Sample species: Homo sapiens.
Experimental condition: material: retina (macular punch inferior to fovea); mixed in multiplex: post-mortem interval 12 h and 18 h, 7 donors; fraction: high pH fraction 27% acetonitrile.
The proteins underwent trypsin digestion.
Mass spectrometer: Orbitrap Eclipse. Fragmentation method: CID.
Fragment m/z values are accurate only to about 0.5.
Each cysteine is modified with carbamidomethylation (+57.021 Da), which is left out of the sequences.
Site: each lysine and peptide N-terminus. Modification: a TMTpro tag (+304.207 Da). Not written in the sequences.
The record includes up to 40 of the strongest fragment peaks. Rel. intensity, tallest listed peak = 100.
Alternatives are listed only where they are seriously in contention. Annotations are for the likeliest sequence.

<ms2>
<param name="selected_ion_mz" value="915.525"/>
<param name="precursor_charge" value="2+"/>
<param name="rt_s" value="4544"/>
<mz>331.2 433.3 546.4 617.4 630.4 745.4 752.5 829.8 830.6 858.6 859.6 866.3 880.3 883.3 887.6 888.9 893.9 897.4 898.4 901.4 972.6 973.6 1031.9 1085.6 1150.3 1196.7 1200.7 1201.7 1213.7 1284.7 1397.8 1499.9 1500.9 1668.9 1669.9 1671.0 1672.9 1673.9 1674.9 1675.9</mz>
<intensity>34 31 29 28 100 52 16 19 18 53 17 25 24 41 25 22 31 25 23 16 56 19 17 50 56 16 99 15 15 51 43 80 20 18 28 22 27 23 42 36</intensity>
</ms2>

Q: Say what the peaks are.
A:
- y3, 331.2
- y6, 630.4
- y7, 745.4
- y10, 972.6
- y11, 1085.6
- y12, 1213.7
- y13, 1284.7
- y14, 1397.8
- b1, 433.3
- b2, 546.4
- b3, 617.4
- b5, 858.6
- b9, 1200.7
- b12, 1499.9
- y12-NH3, 1196.7
- a6, 887.6
- y9-H2O or b6-H2O, 897.4
- b5 M+1, 859.6
- y10 M+1, 973.6
- b9 M+1, 1201.7
- b12 M+1, 1500.9

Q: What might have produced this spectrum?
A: QLAQLGGLDALDVGR - 99%

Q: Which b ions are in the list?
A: b1, b2, b3, b5, b9 and b12.

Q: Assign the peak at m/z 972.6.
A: Identity of m/z 972.6: y10 - the last 10 residues (GGLDALDVGR), charge 1+.